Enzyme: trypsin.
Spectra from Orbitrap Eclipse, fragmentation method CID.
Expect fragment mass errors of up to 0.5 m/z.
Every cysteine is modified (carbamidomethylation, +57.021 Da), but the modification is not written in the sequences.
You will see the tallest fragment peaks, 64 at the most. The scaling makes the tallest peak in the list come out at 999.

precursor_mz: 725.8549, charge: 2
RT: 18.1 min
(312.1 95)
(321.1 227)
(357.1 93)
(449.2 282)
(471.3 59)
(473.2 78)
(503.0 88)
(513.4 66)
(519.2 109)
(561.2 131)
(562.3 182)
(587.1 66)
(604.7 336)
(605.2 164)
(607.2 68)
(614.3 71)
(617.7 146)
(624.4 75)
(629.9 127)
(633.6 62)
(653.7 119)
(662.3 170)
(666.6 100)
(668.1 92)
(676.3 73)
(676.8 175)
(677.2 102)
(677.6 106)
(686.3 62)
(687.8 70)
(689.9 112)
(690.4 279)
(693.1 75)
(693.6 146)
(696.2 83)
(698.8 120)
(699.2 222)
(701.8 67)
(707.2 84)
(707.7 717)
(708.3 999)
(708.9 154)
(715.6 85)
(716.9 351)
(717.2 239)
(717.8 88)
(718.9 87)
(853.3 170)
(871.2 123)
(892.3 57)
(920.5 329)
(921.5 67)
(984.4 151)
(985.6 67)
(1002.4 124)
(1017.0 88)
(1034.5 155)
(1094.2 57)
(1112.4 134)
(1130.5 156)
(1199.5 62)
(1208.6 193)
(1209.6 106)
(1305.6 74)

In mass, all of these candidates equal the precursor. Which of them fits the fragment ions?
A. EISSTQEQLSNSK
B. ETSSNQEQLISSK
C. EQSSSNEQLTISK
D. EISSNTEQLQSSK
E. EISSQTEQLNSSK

Option D: EISSNTEQLQSSK.

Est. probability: 99%
Assigned peaks:
312.1 → b3-H2O
321.1 → y3
449.2 → y4
561.2 → y10^2+
562.3 → y5
604.7 → y11^2+
614.3 → b6-H2O
690.4 → y6
716.9 → precursor-H2O^2+
920.5 → y8
921.5 → y8 M+1
984.4 → b9-H2O
985.6 → b9-H2O M+1
1002.4 → b9
1034.5 → y9
1130.5 → b10
1199.5 → b11-H2O
1208.6 → y11
1209.6 → y11 M+1